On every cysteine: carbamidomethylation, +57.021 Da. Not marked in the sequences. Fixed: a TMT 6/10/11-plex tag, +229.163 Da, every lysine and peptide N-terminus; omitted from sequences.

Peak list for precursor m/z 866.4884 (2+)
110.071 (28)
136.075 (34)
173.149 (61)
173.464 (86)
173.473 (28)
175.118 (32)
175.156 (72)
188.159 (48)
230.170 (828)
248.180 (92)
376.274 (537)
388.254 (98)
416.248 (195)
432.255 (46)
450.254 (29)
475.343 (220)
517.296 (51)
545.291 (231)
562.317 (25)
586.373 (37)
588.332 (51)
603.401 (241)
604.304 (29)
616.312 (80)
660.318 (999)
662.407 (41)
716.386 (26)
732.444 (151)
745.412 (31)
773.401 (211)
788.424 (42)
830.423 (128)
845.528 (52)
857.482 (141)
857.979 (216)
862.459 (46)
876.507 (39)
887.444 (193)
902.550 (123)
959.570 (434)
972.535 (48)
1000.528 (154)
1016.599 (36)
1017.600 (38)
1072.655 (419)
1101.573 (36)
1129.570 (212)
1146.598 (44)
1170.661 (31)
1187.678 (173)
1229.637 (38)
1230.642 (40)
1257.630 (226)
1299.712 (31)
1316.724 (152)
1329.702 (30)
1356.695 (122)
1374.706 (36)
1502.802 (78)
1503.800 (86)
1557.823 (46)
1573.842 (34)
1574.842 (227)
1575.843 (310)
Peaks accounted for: 376.274: y1, 475.343: y2, 603.401: y3, 732.444: y4, 845.528: y5, 902.550: y6, 959.570: y7, 1072.655: y8, 1187.678: y9, 1316.724: y10, 416.248: b1, 545.291: b2, 660.318: b3, 773.401: b4, 830.423: b5, 887.444: b6, 1000.528: b7, 1129.570: b8, 1257.630: b9, 1356.695: b10, 586.373: y3-NH3, 1170.661: y9-NH3, 388.254: a1, 517.296: a2, 745.412: a4, 972.535: a7, 1101.573: a8, 1229.637: a9, 857.482: parent-H2O^2, 857.979: parent-NH3^2, 230.170: intact tag, 1230.642: a9 M+1
Call: WEDIGGLEQVK 99%
PTMs: only the fixed ones
Theoretical neutral mass: 1730.9609 Da
Intensity explained: 78%
Bonds covered: 10 of 10
Organism: Chaetomium thermophilum
Stretches of unproven order: none

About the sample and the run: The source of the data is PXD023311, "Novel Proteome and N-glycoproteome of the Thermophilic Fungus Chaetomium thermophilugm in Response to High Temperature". Sample from Thermochaetoides thermophila. Recorded for this sample: strain: CGMCC 3.17990; material: mycelium; medium: CCM medium; time: 3 days growth; temperature: 30, 50 and 55 °C mixed in one TMT set; fraction: 14. Digestion was done with trypsin. Acquired on Q Exactive Plus with HCD.